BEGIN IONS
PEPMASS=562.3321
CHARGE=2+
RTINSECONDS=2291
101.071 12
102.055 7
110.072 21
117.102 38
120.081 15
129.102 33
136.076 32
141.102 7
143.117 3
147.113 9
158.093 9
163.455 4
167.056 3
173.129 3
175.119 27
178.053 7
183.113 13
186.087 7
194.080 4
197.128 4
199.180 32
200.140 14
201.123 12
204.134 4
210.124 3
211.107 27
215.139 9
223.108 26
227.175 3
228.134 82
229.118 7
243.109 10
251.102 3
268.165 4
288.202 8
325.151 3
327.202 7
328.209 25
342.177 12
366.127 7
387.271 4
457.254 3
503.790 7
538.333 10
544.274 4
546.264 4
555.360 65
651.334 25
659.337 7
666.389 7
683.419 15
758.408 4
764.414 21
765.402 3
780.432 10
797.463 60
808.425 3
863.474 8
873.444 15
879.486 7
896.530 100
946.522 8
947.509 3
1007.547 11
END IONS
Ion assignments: 101.071: Q immonium, 158.093: y(1)-NH3, 175.119: y(1), 200.140: a(2), 210.124: b(2)-H2O, 211.107: b(2)-NH3, 228.134: b(2), 243.109: internal NQ, 268.165: internal PAV, 288.202: y(2), 327.202: b(3), 342.177: internal QVN, 387.271: y(3), 538.333: y(5)-NH3, 555.360: y(5), 666.389: y(6)-NH3, 683.419: y(6), 780.432: y(7)-NH3, 797.463: y(7), 896.530: y(8)
Peptide call: VQVNQPAVLR (confidence 0.99)
Calculated monoisotopic mass: 1122.6509 Da
Mass error: -1.2 ppm
Cleavages seen: 7 of 9
From protein: Deoxyribose-phosphate aldolase (DERA, A0A8D0P0J7)
Organism: Sus scrofa
Measured neutral mass: 1122.650 Da
Order not fixed by the main ion series: V1-Q2, P6-A7

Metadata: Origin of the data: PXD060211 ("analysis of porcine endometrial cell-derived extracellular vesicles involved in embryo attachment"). Material from Sus scrofa domesticus was analysed. Conditions of this sample: strain: primary endometrial cells; material: extracellular vesicles from cell culture medium; medium: DMEM without fetal bovine serum. Proteins were digested with trypsin. The data come from Q Exactive.